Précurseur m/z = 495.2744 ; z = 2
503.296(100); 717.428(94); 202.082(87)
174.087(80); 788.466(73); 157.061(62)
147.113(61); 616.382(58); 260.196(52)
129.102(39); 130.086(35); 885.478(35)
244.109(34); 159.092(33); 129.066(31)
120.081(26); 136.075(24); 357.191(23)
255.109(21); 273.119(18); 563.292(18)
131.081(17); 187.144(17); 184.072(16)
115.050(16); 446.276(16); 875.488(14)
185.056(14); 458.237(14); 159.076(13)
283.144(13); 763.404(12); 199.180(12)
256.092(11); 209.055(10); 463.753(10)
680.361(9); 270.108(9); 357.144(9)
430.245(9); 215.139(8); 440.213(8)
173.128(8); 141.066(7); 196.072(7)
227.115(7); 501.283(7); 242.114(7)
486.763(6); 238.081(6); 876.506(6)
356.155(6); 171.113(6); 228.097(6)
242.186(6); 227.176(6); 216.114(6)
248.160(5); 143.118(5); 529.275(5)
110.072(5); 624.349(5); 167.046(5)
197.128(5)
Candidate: NSATLGWLK (secure)
Molecular formula: C45H72N12O13; Calculated mass: 988.5342 Da; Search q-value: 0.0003; Protein: Titin isoform X1 (ttn.2, A0AC58GHF7); Location: 17511-17519; Order taken from the database: N1-S2
Fragment matches:
129.10 y1-H2O
130.09 y1-NH3
131.08 int. SA-CO
141.07 int. SA-H2O
143.12 int. LG-CO
147.11 y1
159.08 int. SA
159.09 imm. W
171.11 int. LG
174.09 a2
184.07 b2-H2O
185.06 b2-NH3
187.14 int. TL-CO
197.13 int. TL-H2O
202.08 b2
215.14 int. TL
216.11 int. GW-CO
242.19 y2-H2O
244.11 int. GW
255.11 b3-H2O
256.09 b3-NH3
260.20 y2
273.12 b3
356.16 b4-H2O
357.14 b4-NH3
357.19 int. LGW
446.28 y3
458.24 int. TLGW
486.76 prec-NH3++
503.30 y4
616.38 y5
717.43 y6
788.47 y7

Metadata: Origin (species): Danio rerio. Conditions of this sample: material: larval heads. Cleavage enzyme: trypsin. MS instrument: Q Exactive. Fragments with a clear isotope pattern were recalculated as singly charged ions.